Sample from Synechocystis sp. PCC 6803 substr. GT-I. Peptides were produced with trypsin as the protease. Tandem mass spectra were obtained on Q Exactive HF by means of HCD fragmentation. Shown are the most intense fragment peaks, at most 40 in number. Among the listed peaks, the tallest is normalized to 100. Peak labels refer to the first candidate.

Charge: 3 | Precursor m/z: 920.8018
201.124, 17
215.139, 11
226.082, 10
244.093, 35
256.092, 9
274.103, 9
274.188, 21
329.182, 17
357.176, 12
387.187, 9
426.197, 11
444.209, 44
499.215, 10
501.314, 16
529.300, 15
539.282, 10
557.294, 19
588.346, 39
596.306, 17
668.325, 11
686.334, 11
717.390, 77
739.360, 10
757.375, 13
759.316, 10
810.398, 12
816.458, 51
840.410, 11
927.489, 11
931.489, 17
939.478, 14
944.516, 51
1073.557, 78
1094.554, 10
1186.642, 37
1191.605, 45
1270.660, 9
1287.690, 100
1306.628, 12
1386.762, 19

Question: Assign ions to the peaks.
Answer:
m/z 201.12: b2
m/z 215.14: internal TL
m/z 244.09: internal QD
m/z 274.19: y2
m/z 329.18: b3
m/z 357.18: internal IQD
m/z 387.19: internal ATVD
m/z 426.20: b4-H2O
m/z 444.21: b4
m/z 501.31: y4
m/z 529.30: a5
m/z 539.28: b5-H2O
m/z 557.29: b5
m/z 588.35: y5
m/z 668.33: b6-H2O
m/z 686.33: b6
m/z 717.39: y6
m/z 739.36: b7-H2O
m/z 757.38: b7
m/z 816.46: y7
m/z 840.41: b8-H2O
m/z 927.49: y8-NH3
m/z 939.48: b9-H2O
m/z 944.52: y8
m/z 1073.56: y9
m/z 1186.64: y10
m/z 1270.66: y11-NH3
m/z 1287.69: y11
m/z 1386.76: y12

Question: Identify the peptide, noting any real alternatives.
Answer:
1) SIQDIEATVDSNTVTLEQVESNIVR: 99%